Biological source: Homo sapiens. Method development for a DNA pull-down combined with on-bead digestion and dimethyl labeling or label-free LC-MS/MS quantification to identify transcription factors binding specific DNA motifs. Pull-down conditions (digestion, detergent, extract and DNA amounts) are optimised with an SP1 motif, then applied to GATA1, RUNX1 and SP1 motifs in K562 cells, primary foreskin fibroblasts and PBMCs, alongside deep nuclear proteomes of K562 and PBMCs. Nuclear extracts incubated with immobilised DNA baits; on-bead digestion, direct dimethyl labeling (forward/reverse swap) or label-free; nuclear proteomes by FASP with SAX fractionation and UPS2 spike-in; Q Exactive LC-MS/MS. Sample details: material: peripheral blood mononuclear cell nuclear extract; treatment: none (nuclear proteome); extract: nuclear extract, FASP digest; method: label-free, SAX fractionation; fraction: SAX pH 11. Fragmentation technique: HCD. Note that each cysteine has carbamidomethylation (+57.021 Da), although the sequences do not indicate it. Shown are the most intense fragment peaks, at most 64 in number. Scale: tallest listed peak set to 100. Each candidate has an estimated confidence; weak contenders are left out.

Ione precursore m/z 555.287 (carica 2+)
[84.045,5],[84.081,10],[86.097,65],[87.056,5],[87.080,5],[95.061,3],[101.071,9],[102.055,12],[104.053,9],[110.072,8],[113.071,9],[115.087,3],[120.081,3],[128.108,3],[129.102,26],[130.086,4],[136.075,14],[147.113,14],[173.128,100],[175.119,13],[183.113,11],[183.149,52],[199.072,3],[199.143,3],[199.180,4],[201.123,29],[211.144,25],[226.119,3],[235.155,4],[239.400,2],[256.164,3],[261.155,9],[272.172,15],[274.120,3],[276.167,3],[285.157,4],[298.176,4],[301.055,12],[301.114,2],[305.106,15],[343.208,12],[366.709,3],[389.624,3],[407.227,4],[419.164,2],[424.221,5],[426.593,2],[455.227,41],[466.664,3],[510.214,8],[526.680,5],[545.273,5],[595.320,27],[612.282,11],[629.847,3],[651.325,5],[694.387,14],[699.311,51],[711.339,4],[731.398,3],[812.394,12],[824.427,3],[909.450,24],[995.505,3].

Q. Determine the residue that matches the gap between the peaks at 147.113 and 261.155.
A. Gap of 114.042 observed, consistent with residue mass 114.043 for asparagine (N).

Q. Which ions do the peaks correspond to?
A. 147.113 is y1 +K, 261.155 is y2 +N, 424.221 is y3 +Y, 612.282 is y5 +GM, 699.311 is y6 +S, 812.394 is y7 +L, 909.450 is y8 +P, 455.227 is y8++, 201.123 is b2 +TV, 298.176 is b3 +P, 129.102 is y1-H2O, 130.086 is y1-NH3, 183.113 is b2-H2O, 173.128 is a2, 183.149 is int(PL-CO), 211.144 is int(PL), 84.081 is imm K-NH3, 86.097 is imm L/I, 87.056 is imm N, 104.053 is imm M, 136.075 is imm Y

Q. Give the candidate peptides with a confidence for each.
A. TVPLSGMYNK, 99%

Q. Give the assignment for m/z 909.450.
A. That peak, m/z 909.450, is y8: the last 8 residues (PLSGMYNK), charge 1+.

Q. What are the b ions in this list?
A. b2 and b3.